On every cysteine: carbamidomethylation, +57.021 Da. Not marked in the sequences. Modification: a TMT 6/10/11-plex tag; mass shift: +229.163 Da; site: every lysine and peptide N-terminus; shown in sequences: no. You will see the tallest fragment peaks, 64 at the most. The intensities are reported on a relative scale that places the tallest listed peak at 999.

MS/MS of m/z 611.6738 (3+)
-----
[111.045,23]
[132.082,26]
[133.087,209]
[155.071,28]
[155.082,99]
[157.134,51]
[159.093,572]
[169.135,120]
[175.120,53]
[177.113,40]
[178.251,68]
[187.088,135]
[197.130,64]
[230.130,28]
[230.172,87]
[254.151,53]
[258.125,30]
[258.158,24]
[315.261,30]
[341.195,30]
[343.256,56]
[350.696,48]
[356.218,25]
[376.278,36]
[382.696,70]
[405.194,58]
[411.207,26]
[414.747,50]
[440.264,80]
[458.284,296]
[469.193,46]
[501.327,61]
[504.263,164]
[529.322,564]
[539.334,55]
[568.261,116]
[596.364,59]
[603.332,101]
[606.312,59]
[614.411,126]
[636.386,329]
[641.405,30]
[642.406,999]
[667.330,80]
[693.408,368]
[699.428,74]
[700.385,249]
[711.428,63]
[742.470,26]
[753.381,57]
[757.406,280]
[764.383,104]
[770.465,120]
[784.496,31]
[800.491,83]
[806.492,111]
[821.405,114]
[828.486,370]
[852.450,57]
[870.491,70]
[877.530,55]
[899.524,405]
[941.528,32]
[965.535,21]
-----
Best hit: IDAIWAIGPVVM(+15.99)M(+15.99)R 0.99
Mods: oxidation on M12 and oxidation on M13 | Elemental formula: C80[13C]4H138N19[15N]O21S2 | Monoisotopic mass: 1831.9891 Da | Matched intensity: 71% | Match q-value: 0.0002 | Protein: Oxidoreductase FAD/NAD(P)-binding domain protein (Dhaf_3502, B8FQ59) | Position in protein: 183-196 | Taxon: Desulfitobacterium hafniense | Neutral mass: 1832.000 Da | Stretches of unproven order: none
Ions assigned: internal-GP 155.082, immonium W 159.093, internal-PV-CO 169.135, y1+ 175.120, internal-PV 197.130, internal-WA-CO 230.130, tag ion 230.172, internal-GPV 254.151, internal-WA 258.125, y2-CH4SO+ 258.158, a1+ 315.261, b1+ 343.256, y6-CH4SO++ 350.696, y6++ 382.696, y3-CH4SO+ 405.194, y7++ 411.207, b2+ 458.284, y3+ 469.193, a3+ 501.327, y4-CH4SO+ 504.263, b3+ 529.322, y4+ 568.261, y5-CH4SO+ 603.332, a4+ 614.411, b4+ 642.406, y5+ 667.330, y6-CH4SO+ 700.385, y7-CH4SO+ 757.406, y6+ 764.383, a5+ 800.491, y7+ 821.405, b5+ 828.486, y8-CH4SO+ 870.491, b6+ 899.524, y9-CH4SO+ 941.528

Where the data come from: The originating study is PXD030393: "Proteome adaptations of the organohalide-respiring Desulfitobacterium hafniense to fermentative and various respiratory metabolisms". The origin of the sample is Desulfitobacterium hafniense DCB-2. Recorded for this sample: strain: DCB-2; material: cells; extract: OFF-Gel peptide fraction; fraction: 07. Proteins were digested with trypsin. Measured on Orbitrap Fusion Lumos (HCD).